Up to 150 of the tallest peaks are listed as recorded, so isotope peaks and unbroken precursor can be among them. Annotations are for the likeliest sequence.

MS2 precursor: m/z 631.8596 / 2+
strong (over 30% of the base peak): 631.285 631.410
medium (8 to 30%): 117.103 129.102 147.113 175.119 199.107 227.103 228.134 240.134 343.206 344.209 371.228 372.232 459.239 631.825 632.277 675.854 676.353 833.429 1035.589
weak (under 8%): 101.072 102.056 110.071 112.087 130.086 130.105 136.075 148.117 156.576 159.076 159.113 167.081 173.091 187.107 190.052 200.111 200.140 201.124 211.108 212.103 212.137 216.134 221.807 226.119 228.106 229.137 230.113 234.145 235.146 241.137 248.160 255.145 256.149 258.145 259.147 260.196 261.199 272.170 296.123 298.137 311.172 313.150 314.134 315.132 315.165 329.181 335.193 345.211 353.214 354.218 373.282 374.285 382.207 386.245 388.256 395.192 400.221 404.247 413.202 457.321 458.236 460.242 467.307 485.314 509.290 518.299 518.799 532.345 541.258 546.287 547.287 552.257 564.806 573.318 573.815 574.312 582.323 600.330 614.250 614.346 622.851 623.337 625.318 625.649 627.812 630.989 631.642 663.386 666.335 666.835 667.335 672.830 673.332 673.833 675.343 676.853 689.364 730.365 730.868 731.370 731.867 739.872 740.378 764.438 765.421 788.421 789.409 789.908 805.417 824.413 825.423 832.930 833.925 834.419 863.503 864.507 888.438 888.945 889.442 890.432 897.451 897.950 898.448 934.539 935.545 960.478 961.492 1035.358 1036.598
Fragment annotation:
228.134  b(2)
129.102  y(1)-H2O
1035.589  y(10)
147.113  y(1)
240.134  internal-GVT-H2O
258.145  internal-GVT
211.108  b(2)-NH3
101.072  Imm-Q
1036.598  y(10) isotope
934.539  y(9)
764.438  y(7)
130.086  y(1)-NH3
573.815  y(11)-NH3 2+
518.299  y(10) 2+
863.503  y(8)
731.370  b(7)
622.851  precursor-H2O 2+
329.181  b(3)
382.207  b(4)-H2O
582.323  y(11) 2+
248.160  y(2)
573.318  y(11)-H2O 2+
200.140  a(2)
404.247  y(4)
935.545  y(9) isotope
532.345  y(5)
663.386  y(6)
864.507  y(8) isotope
311.172  b(3)-H2O
400.221  b(4)
574.312  y(11)-NH3 2+ isotope
518.799  y(10) 2+ isotope
386.245  y(4)-H2O
130.105  y(1)-H2O isotope
509.290  y(10)-H2O 2+
623.337  precursor-NH3 2+
148.117  y(1) isotope
229.137  b(2) isotope
600.330  b(6)
Peptide: VQTAVTMKGVTK, very high, 99%
Formula: C54H99N15O17S
Intensity explained: 24%
Bond coverage: 10 of 11
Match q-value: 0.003
Source protein: Charged multivesicular body protein 1a (CHMP1A, Q9HD42)
Position in protein: 76-87
Species: Homo sapiens
Precursor neutral mass: 1261.705 Da
Residues whose order the peaks leave open: G9-V10

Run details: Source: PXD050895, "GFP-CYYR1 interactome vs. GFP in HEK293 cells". Sample origin: Homo sapiens. Conditions of this sample: strain: HEK293; material: cell lysate; extract: GFP-Trap affinity pull-down. Digestion enzyme: trypsin. The mass spectrometer used was Q Exactive HF-X, with HCD as the fragmentation method.